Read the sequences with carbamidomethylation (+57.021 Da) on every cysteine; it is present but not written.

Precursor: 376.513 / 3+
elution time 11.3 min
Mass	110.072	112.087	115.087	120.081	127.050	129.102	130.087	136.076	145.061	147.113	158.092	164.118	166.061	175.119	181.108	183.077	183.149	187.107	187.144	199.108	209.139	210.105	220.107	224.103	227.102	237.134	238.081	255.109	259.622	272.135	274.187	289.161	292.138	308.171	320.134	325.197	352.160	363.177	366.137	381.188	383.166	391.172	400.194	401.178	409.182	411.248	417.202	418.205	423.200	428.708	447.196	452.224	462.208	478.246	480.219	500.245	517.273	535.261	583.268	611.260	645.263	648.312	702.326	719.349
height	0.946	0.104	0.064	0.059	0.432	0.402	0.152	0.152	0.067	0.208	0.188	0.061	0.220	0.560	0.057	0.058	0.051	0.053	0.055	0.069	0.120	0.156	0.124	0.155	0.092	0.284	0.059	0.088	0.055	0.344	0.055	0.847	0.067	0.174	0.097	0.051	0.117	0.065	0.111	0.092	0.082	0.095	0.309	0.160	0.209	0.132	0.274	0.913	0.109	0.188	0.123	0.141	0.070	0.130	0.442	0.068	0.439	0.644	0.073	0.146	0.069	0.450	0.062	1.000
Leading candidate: GDVHAMVENR, high
Monoisotopic mass: 1126.5189 Da | Backbone bonds with an ion: 8 of 9 | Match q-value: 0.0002 | Protein match: Tetraspanin (552721, A0A7M7IN35) | Taxon: Apis mellifera | Residues the ladder does not order: G1-D2
Labelled peaks: imm(H) 110.072, imm(R-NH3) 112.087, a2 145.061, y1-NH3 158.092, y1 175.119, int VH-CO 209.139, int VH 237.134, y2-NH3 272.135, y2 289.161, int VHA 308.171, int DVH 352.160, a4 381.188, b4-H2O 391.172, y3-H2O 400.194, y3-NH3 401.178, b4 409.182, y3 418.205, int DVHA 423.200, y7++ 428.708, a5 452.224, b5-H2O 462.208, y8++ 478.246, b5 480.219, y4-NH3 500.245, y4 517.273, a6 583.268, b6 611.260, y5 648.312, y6-NH3 702.326, y6 719.349

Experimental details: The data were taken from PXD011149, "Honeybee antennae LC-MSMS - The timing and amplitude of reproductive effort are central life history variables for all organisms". Sample origin: Apis mellifera. Enzyme: trypsin. The experiment used Q Exactive as its mass spectrometer.